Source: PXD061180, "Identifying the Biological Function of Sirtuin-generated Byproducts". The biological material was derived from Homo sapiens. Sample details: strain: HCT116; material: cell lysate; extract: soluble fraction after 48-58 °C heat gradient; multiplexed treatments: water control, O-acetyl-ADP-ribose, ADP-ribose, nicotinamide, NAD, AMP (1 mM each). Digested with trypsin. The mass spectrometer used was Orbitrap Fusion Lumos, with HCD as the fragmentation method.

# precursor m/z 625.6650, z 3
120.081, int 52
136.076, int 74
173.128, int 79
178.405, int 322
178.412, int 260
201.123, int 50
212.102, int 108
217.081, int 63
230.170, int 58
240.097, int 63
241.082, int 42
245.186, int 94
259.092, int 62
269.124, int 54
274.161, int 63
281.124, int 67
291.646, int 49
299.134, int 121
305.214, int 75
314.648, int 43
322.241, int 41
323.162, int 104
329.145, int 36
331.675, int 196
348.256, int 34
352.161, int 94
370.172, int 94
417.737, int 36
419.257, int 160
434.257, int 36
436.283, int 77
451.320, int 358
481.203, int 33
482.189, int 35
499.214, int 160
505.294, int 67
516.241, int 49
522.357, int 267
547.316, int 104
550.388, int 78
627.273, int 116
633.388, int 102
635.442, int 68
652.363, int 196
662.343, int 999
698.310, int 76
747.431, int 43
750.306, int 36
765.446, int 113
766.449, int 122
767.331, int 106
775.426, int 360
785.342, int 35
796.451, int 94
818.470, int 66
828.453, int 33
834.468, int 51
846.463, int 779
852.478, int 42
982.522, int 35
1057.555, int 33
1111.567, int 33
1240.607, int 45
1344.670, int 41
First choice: [TMTpro]-NQDLAPNSAEQASIL
Probability: 99%
Also possible: none in contention
Molecular formula: C73[13C]7H132N20[15N]2O29 | Theoretical neutral mass: 1873.9706 Da | Error: +1.4 ppm | Explained intensity: 45% | Protein's organism: Homo sapiens | Precursor neutral mass: 1873.973 Da | Specificity: one end was not made by the enzyme
Fragment assignments:
120.081, int 52 (n/a)
136.076, int 74 (n/a)
173.128, int 79 (n/a)
178.405, int 322 (n/a)
178.412, int 260 (n/a)
201.123, int 50 (n/a)
212.102, int 108 (n/a)
217.081, int 63 (n/a)
230.170, int 58 (n/a)
240.097, int 63 (n/a)
241.082, int 42 (n/a)
245.186, int 94 (y2)
259.092, int 62 (n/a)
269.124, int 54 (n/a)
274.161, int 63 (n/a)
281.124, int 67 (internal PNS-H2O)
291.646, int 49 (n/a)
299.134, int 121 (internal PNS)
305.214, int 75 (intact tag)
314.648, int 43 (n/a)
322.241, int 41 (n/a)
323.162, int 104 (n/a)
329.145, int 36 (internal AEQ)
331.675, int 196 (n/a)
348.256, int 34 (n/a)
352.161, int 94 (n/a)
370.172, int 94 (internal APNS)
417.737, int 36 (n/a)
419.257, int 160 (b1)
434.257, int 36 (n/a)
436.283, int 77 (n/a)
451.320, int 358 (n/a)
481.203, int 33 (n/a)
482.189, int 35 (n/a)
499.214, int 160 (internal PNSAE)
505.294, int 67 (n/a)
516.241, int 49 (n/a)
522.357, int 267 (n/a)
547.316, int 104 (b2)
550.388, int 78 (n/a)
627.273, int 116 (internal PNSAEQ)
633.388, int 102 (n/a)
635.442, int 68 (n/a)
652.363, int 196 (n/a)
662.343, int 999 (b3)
698.310, int 76 (n/a)
747.431, int 43 (a4)
750.306, int 36 (n/a)
765.446, int 113 (n/a)
766.449, int 122 (n/a)
767.331, int 106 (n/a)
775.426, int 360 (b4)
785.342, int 35 (n/a)
796.451, int 94 (n/a)
818.470, int 66 (a5)
828.453, int 33 (b5-H2O)
834.468, int 51 (n/a)
846.463, int 779 (b5)
852.478, int 42 (n/a)
982.522, int 35 (n/a)
1057.555, int 33 (b7)
1111.567, int 33 (n/a)
1240.607, int 45 (n/a)
1344.670, int 41 (b10)